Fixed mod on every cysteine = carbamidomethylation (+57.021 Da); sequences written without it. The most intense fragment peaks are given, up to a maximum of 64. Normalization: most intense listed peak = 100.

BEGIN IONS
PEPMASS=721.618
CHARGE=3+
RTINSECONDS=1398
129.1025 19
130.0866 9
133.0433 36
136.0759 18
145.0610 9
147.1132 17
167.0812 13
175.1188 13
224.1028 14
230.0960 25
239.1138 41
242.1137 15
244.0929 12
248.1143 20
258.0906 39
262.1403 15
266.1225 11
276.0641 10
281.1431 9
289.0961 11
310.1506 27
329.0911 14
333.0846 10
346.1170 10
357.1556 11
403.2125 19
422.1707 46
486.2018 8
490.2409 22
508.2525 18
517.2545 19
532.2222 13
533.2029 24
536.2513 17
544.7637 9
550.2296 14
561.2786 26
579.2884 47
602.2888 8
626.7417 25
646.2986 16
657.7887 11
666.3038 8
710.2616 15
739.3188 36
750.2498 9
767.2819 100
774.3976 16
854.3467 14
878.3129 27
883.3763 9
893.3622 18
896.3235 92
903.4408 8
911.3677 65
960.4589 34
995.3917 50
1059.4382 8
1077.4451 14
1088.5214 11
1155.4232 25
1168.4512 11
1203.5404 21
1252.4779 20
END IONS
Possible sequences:
1. HTAPTACDGPCVEGCQCDK [secure, 99%]
Calculated monoisotopic mass: 2161.8285 Da; Intensity explained: 73%; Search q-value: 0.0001; From protein: Mucin-2 (Fcgbpl1, E9PVG8); Observed mass: 2161.832 Da; Order not shown by the fragments: H1-T2, P4-T5
Fragment assignments: [(147.1132, "y1"), (262.1403, "y2"), (422.1707, "y3"), (550.2296, "y4"), (710.2616, "y5"), (767.2819, "y6"), (896.3235, "y7"), (995.3917, "y8"), (1155.4232, "y9"), (1252.4779, "y10"), (626.7417, "y10^2"), (239.1138, "b2"), (310.1506, "b3"), (508.2525, "b5"), (579.2884, "b6"), (739.3188, "b7"), (854.3467, "b8"), (911.3677, "b9"), (1168.4512, "b11"), (129.1025, "y1-18"), (130.0866, "y1-17"), (532.2222, "y4-18"), (533.2029, "y4-17"), (750.2498, "y6-17"), (878.3129, "y7-18"), (490.2409, "b5-18"), (561.2786, "b6-18"), (281.1431, "b6-18^2"), (893.3622, "b9-18"), (883.3763, "a9"), (230.0960, "int. PC-28"), (258.0906, "int. PC"), (276.0641, "int. CD"), (289.0961, "int. CQ"), (333.0846, "int. CDG"), (346.1170, "int. GCQ"), (486.2018, "int. PCVE"), (133.0433, "imm C(cam)")]

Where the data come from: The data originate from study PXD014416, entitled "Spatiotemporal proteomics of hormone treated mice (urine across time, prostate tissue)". Biological source: Mus musculus. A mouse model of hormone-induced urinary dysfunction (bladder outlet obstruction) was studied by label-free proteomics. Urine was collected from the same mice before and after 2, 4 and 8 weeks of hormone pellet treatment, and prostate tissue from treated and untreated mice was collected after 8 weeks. Experimental condition: material: prostate; treatment: untreated; time: 8 weeks. Digestion enzyme: trypsin. The spectra come from Q Exactive, and fragmentation was by HCD.